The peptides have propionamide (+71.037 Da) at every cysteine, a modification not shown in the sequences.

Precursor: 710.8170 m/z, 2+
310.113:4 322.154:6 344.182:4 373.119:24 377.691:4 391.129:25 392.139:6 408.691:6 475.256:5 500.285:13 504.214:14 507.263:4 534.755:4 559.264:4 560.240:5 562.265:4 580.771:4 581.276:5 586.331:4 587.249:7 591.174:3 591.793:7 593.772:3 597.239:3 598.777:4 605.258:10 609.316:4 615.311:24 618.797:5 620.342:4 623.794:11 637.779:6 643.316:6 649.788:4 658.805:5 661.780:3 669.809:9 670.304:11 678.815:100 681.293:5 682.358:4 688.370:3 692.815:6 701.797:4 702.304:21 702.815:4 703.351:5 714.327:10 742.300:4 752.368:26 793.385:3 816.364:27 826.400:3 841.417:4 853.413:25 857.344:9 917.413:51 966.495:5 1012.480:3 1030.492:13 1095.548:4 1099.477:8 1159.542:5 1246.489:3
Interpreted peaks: y2 (322.154), y6 (816.364), y6(2+) (408.691), y7 (917.413), y8 (1030.492), y9 (1159.542), y10(2+) (623.794), b3 (391.129), b4 (504.214), b5 (605.258), b7 (857.344), b9 (1099.477), b10 (1246.489), y4-CH4SO (500.285), y5-CH4SO (615.311), y6-CH4SO (752.368), y7-CH4SO (853.413), y8-CH4SO (966.495), y8-H2O (1012.480), y9-CH4SO (1095.548), y10-CH4SO(2+) (591.793), b3-H2O (373.119), b5-H2O (587.249), precursor-CH4SO(2+) (678.815), precursor-H2O(2+) (701.797), precursor-NH3(2+) (702.304), internal ELT (344.182)
Proposed sequence: CSELTHDLEM[Oxidation]R (prob. 99%)
Calculated mass: 1419.6123 Da | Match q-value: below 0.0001 | Protein: Coiled-coil domain-containing 92B (CCDC92B, A0A8I5KY20) | Order not fixed by the main ion series: H6-D7, L8-E9

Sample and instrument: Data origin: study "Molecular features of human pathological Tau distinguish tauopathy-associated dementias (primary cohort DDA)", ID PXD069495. The material is from Homo sapiens. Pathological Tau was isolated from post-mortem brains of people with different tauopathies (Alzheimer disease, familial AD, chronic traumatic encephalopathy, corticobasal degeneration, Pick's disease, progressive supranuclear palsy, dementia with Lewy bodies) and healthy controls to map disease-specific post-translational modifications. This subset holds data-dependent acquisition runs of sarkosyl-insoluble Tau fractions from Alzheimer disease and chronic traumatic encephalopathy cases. Sample details: material: cerebral cortex; clinical group: chronic traumatic encephalopathy; extract: sarkosyl-insoluble fraction. Peptides were generated by digestion with trypsin. These spectra were measured on timsTOF Pro.